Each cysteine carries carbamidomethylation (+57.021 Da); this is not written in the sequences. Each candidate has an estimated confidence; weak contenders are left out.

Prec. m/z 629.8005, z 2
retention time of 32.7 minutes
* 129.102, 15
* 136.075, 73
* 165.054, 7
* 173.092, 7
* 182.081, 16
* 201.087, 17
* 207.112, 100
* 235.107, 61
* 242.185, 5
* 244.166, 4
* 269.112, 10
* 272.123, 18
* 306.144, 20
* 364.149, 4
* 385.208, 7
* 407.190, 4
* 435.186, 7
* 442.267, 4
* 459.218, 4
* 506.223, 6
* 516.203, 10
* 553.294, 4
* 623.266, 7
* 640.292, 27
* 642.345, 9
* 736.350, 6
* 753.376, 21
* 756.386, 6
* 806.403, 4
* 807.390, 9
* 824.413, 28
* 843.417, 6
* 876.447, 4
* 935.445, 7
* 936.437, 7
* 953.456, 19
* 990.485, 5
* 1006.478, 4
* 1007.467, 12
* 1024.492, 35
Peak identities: 182.081 is y1 +Y; 269.112 is y2 +S; 640.292 is y5 +KEN; 753.376 is y6 +L; 824.413 is y7 +A; 953.456 is y8 +E; 1024.492 is y9 +A; 235.107 is b2 +AY; 306.144 is b3 +A; 435.186 is b4 +E; 506.223 is b5 +A; 876.447 is b8 +LKE; 990.485 is b9 +N; 623.266 is y5-17; 736.350 is y6-17; 806.403 is y7-18; 807.390 is y7-17; 935.445 is y8-18; 936.437 is y8-17; 1006.478 is y9-18; 1007.467 is y9-17; 207.112 is a2; 407.190 is a4; 173.092 is int. AE-28; 201.087 is int. AE; 242.185 is int. LK; 272.123 is int. AEA; 364.149 is int. YAE; 385.208 is int. AEAL; 442.267 is int. EALK; 459.218 is int. KENS; 136.075 is imm(Y)
Best match: AYAEALKENSY [very strong, 99%]
Monoisotopic mass: 1257.5877 Da | Precursor error: -1.0 ppm | Share of listed intensity explained: 90% | Protein's organism: Homo sapiens | Precursor neutral mass: 1257.586 Da

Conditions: The sample was prepared from Homo sapiens. The data were collected using HCD fragmentation.